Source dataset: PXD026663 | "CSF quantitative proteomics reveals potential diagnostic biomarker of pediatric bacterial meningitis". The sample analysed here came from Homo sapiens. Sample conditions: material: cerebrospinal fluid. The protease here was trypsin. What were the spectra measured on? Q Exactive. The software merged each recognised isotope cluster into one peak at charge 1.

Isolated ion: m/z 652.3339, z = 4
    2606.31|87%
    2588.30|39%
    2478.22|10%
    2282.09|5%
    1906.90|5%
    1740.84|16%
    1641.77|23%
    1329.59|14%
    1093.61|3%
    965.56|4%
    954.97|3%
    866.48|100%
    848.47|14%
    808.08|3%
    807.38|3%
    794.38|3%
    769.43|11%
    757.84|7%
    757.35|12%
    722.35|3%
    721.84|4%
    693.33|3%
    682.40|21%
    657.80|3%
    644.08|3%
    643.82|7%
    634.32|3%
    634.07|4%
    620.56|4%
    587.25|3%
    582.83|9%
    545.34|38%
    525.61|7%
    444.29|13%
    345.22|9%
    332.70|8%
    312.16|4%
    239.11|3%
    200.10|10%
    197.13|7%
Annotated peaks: 866.48: y8, 2606.31: precursor, 545.34: y5, 1641.77: b13, 682.40: y6, 1740.84: b14, 848.47: y8-18, 1329.59: b10, 444.29: y4, 757.35: b12(2+), 769.43: y7, 200.10: int. AQ, 2478.22: y21, 582.83: y11(2+), 345.22: y3, 332.70: y6-18(2+), 197.13: int. PV, 1906.90: b16-18, 2282.09: y19, 965.56: y9, 312.16: int. PVD, 721.84: b11(2+), 239.11: int. HT, 1093.61: y10
Ranking:
1) KPVDEYKDC[+57.0215]H[+57.0215]LAQVPSHTVVAR 25%
2) KPVDEYK[+57.0215]DC[+57.0215]HLAQVPSHTVVAR 15%
3) [+57.0215]-KPVDEYKDC[+57.0215]HLAQVPSHTVVAR 10%
4) KPVDE[+57.0215]YKDC[+57.0215]HLAQVPSHTVVAR 10%
5) something unlisted 40%
Too few site-determining ions to place the modification firmly.
Precursor neutral mass: 2605.306 Da